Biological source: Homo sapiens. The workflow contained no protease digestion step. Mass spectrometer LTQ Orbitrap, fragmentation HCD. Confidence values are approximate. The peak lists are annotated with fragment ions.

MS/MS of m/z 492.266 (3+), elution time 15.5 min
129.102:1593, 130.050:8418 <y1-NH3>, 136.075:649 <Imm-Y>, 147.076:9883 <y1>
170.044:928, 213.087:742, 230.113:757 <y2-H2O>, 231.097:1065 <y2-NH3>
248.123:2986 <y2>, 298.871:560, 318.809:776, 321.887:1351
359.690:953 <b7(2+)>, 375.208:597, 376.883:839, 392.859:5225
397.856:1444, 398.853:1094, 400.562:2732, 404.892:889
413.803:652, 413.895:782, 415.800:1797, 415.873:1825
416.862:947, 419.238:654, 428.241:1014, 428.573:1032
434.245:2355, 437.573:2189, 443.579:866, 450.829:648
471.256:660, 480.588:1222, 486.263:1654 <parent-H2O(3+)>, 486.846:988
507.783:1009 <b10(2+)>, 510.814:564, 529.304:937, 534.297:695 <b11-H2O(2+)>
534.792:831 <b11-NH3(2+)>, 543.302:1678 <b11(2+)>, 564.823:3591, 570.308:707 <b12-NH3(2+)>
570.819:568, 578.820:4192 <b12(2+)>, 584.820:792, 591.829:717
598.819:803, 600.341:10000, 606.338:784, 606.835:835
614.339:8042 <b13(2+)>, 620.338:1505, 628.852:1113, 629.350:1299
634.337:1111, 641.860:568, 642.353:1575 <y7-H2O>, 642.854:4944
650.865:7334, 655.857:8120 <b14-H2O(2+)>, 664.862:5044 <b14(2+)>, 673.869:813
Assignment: GGGYRARPAKAAATQ (strong)
Monoisotopic mass: 1473.7801 Da
Share of listed intensity explained: 44%
Bonds covered: 6 of 14
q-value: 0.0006
Protein: Fibrinogen beta chain (FGB, P02675)
Position in protein: 68-82
Protein's organism: Homo sapiens